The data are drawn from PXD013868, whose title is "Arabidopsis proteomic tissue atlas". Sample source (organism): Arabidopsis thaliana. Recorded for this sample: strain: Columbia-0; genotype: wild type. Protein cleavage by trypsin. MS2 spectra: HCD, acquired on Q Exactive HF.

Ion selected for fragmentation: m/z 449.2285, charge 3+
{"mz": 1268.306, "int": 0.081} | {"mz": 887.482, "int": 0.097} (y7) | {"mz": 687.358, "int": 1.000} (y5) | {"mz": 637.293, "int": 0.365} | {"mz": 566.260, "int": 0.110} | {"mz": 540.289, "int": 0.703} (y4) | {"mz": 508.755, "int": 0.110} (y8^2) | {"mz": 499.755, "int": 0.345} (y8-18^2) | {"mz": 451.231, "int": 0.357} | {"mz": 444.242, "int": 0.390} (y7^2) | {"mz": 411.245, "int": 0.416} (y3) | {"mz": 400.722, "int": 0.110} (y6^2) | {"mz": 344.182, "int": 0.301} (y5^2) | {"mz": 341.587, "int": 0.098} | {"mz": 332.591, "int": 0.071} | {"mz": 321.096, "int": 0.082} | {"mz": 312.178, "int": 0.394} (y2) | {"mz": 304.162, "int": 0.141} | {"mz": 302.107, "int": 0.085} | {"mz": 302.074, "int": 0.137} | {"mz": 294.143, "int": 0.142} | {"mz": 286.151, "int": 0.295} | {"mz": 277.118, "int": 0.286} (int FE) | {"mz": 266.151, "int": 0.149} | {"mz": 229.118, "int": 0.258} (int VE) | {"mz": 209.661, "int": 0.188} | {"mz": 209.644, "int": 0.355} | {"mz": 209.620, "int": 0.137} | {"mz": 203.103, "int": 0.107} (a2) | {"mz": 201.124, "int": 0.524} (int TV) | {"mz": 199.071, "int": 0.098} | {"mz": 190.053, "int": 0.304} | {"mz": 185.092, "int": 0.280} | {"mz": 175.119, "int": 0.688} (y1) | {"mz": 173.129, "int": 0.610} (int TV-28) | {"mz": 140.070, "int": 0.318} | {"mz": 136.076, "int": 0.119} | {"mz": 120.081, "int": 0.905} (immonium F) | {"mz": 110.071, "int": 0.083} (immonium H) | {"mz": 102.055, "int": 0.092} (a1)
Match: ETVESLFEVHR - 0.98
PTMs: none | Calculated monoisotopic mass: 1344.6674 Da | Mass error: -2.8 ppm | Share of listed intensity explained: 65% | Cleavages seen: 8 of 10 | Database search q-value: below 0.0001